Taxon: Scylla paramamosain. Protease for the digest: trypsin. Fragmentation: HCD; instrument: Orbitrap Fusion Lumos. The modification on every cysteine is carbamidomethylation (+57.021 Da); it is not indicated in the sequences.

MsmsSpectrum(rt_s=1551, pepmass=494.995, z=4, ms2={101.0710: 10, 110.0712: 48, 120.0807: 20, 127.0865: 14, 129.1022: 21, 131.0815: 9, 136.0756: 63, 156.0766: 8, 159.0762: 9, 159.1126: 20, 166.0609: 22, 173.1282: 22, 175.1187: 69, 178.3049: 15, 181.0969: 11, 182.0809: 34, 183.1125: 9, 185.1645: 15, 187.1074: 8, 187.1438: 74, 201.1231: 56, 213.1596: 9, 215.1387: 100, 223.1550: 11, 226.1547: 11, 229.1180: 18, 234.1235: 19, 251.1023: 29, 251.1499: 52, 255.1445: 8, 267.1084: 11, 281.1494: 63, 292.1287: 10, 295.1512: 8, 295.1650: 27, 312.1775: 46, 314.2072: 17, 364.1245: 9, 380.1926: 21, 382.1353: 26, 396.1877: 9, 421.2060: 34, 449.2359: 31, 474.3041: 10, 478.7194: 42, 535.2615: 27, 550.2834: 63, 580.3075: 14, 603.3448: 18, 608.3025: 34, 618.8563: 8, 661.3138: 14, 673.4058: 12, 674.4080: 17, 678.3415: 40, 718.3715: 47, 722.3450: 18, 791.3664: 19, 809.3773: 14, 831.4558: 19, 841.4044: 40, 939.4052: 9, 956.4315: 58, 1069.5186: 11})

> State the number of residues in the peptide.
16 amino acid residues.

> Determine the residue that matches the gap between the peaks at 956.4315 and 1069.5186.
The spacing comes out at 113.0871. That corresponds to leucine or isoleucine (L/I), residue mass 113.0841.

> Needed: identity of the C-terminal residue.
The residue is arginine (R).

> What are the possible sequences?
IHEDLNSVIDYQTHHR
Confidence: secure

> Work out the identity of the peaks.
175.1187 (y1), 550.2834 (y4), 136.0756 (imm(Y)), 956.4315 (y7), 201.1231 (int(DL-CO)), 251.1499 (b2), 110.0712 (imm(H)), 312.1775 (y2), 478.7194 (y7^2), 678.3415 (y5), 841.4044 (y6), 608.3025 (b5), 421.2060 (y6^2), 449.2359 (y3), 535.2615 (y8^2), 382.1353 (int(HED)), 380.1926 (b3), 159.1126 (int(SV-CO)), 791.3664 (b7-H2O), 722.3450 (b6), 229.1180 (int(DL)), 185.1645 (int(VI-CO)), 580.3075 (a5), 809.3773 (b7), 661.3138 (y5-NH3), 267.1084 (int(HE)), 223.1550 (a2), 1069.5186 (y8), 101.0710 (imm(Q)), 292.1287 (int(YQ)), 213.1596 (int(VI)), 364.1245 (int(HED-H2O)), 396.1877 (b7-H2O^2), 939.4052 (y7-NH3), 187.1074 (int(SV)), 295.1512 (y2-NH3)

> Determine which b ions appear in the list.
b2, b3, b5, b6 and b7.